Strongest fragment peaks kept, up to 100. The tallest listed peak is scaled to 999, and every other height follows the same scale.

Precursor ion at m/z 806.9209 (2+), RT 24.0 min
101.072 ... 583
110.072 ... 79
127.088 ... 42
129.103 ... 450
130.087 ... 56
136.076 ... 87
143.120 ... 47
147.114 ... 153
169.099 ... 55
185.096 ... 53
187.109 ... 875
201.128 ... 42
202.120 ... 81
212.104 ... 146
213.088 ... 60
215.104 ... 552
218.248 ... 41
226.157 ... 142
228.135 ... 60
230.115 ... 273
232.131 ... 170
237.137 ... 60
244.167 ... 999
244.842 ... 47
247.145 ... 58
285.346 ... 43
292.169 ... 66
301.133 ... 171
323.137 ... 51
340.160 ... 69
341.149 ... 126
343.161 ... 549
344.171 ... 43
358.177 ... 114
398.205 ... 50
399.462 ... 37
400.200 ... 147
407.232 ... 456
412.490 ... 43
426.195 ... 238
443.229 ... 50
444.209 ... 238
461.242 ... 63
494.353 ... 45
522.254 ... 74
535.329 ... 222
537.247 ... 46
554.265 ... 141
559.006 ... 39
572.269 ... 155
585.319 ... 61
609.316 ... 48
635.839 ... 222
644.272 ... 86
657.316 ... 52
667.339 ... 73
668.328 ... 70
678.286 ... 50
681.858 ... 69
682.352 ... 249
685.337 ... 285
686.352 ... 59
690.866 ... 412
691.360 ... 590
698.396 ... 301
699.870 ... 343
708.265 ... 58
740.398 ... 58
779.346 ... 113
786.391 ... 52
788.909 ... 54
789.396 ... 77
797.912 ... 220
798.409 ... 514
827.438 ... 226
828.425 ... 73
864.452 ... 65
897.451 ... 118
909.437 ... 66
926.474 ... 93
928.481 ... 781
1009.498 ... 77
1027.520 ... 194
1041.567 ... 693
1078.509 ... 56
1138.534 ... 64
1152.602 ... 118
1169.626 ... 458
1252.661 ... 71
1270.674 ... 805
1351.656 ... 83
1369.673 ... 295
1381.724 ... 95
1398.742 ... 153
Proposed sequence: DVQTQLTEYKYPK (99%)
PTMs: none
Bond coverage: 11 of 12
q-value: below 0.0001
Measured neutral mass: 1611.827 Da
What each peak is:
immonium Q 101.072
y1-H2O 129.103
y1-NH3 130.087
immonium Y 136.076
y1 147.114
a2 187.109
QT-CO internal 202.120
QT-H2O internal 212.104
b2 215.104
y2-H2O 226.157
VQ internal 228.135
QT internal 230.115
y2 244.167
YK internal 292.169
b3 343.161
y3 407.232
b4-H2O 426.195
b4 444.209
y4 535.329
b5-H2O 554.265
b5 572.269
y9++ 585.319
y10++ 635.839
b6-H2O 667.339
b6-NH3 668.328
b11++ 685.337
y11-H2O++ 690.866
y11-NH3++ 691.360
y5 698.396
y11++ 699.870
y12-H2O++ 740.398
b7 786.391
precursor-H2O++ 797.912
precursor-NH3++ 798.409
y6 827.438
b8-H2O 897.451
y7 928.481
y8 1041.567
b9 1078.509
y9-NH3 1152.602
y9 1169.626
y10-H2O 1252.661
y10 1270.674
b11-H2O 1351.656
b11 1369.673
y11-NH3 1381.724
y11 1398.742

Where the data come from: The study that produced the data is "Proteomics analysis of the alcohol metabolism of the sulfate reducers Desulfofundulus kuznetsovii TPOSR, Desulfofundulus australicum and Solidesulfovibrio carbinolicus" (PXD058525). Sample details: material: cells; genotype: wild type; treatment: electron donor: methanol; dose: 20 mM; medium: sulfate basal medium with cobalt and vitamin B12; time: mid-exponential phase. Digestion was done with trypsin. Instrument used: Orbitrap Exploris 480. Fragmentation used: HCD.